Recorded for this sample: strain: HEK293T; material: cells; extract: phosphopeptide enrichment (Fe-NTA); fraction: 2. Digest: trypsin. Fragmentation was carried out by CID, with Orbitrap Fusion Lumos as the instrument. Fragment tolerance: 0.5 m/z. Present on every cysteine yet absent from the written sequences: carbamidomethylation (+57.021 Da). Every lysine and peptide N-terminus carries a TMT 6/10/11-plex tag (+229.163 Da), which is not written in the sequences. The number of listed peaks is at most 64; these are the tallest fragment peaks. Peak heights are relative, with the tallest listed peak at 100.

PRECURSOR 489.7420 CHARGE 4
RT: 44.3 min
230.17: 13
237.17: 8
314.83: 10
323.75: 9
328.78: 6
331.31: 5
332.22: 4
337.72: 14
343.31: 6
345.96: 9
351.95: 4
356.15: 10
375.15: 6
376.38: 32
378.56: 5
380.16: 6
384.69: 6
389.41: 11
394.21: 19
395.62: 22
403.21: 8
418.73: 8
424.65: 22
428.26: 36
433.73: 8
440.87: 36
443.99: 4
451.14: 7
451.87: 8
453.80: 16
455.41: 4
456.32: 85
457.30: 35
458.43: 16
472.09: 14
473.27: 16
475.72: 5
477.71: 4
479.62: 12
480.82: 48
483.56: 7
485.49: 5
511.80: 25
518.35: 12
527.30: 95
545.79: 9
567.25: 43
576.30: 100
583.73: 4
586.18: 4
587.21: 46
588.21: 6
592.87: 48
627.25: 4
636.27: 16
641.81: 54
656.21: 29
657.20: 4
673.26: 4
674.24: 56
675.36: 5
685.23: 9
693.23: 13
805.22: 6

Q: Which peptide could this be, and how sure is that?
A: LDESMERPES(+79.97)PK
ID confidence: 0.99

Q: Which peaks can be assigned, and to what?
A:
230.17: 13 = ?
237.17: 8 = y2++
314.83: 10 = ?
323.75: 9 = ?
328.78: 6 = ?
331.31: 5 = ?
332.22: 4 = ?
337.72: 14 = ?
343.31: 6 = b1
345.96: 9 = ?
351.95: 4 = ?
356.15: 10 = ?
375.15: 6 = ?
376.38: 32 = y1
378.56: 5 = ?
380.16: 6 = ?
384.69: 6 = ?
389.41: 11 = ?
394.21: 19 = ?
395.62: 22 = ?
403.21: 8 = ?
418.73: 8 = ?
424.65: 22 = ?
428.26: 36 = y8+++
433.73: 8 = ?
440.87: 36 = ?
443.99: 4 = ?
451.14: 7 = ?
451.87: 8 = ?
453.80: 16 = ?
455.41: 4 = ?
456.32: 85 = ?
457.30: 35 = ?
458.43: 16 = ?
472.09: 14 = ?
473.27: 16 = y2
475.72: 5 = ?
477.71: 4 = ?
479.62: 12 = ?
480.82: 48 = ?
483.56: 7 = ?
485.49: 5 = ?
511.80: 25 = y6++
518.35: 12 = ?
527.30: 95 = y7-H3PO4++
545.79: 9 = b7++
567.25: 43 = ?
576.30: 100 = y7++
583.73: 4 = ?
586.18: 4 = ?
587.21: 46 = b3
588.21: 6 = b3 M+1
592.87: 48 = y8-H3PO4++
627.25: 4 = ?
636.27: 16 = y9-H3PO4++
641.81: 54 = y8++
656.21: 29 = b4-H2O
657.20: 4 = b4-H2O M+1
673.26: 4 = ?
674.24: 56 = b4
675.36: 5 = b4 M+1
685.23: 9 = y9++
693.23: 13 = b10-H3PO4++
805.22: 6 = b5

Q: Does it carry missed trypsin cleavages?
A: No.

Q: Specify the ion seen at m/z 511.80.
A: m/z 511.80 = y6++; the last 6 residues (RPESPK), charge 2+.